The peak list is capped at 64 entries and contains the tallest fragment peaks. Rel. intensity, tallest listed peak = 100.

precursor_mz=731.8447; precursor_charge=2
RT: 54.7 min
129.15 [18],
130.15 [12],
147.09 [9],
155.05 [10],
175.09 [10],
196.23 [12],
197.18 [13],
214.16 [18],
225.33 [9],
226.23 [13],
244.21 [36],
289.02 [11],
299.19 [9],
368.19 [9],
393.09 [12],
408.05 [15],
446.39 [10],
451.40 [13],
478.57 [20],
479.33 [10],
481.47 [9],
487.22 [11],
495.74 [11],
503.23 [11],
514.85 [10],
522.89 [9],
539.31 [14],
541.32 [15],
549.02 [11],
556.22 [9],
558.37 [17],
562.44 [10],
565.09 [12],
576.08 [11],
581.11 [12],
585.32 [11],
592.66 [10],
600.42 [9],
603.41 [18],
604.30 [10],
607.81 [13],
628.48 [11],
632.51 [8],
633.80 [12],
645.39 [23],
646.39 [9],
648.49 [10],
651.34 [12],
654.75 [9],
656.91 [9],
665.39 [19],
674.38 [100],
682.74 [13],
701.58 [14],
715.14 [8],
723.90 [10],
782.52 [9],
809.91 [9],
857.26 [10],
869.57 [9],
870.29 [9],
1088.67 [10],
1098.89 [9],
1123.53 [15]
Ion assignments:
129.15: y_1-H2O+
147.09: y_1+
214.16: a_2+
226.23: y_2-H2O+
244.21: y_2+
541.32: y_5-NH3+
558.37: y_5+
645.39: y_6+
646.39: y_6+ iso1
782.52: y_7+
869.57: y_8+
1123.53: y_11-H3PO4+
Best candidate: QINS[Phospho]ASHSLSNPK
Confidence in the match: 0.90
Could also be: QINSAS[Phospho]HSLSNPK - 0.05
Localization is not certain.
Elemental formula: C57H96N19O24P | Monoisotopic mass: 1461.6613 Da | Precursor mass error: +9.2 ppm | Intensity explained: 22% | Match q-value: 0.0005 | Species: Saccharomyces cerevisiae | Measured neutral mass: 1461.675 Da

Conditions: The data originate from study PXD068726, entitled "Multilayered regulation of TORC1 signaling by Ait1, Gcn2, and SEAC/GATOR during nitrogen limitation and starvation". Sampled organism(s): Saccharomyces cerevisiae. For digestion, trypsin was used. What were the spectra measured on? Orbitrap Fusion Lumos. Fragment masses are of low resolution, good to about 0.5 m/z.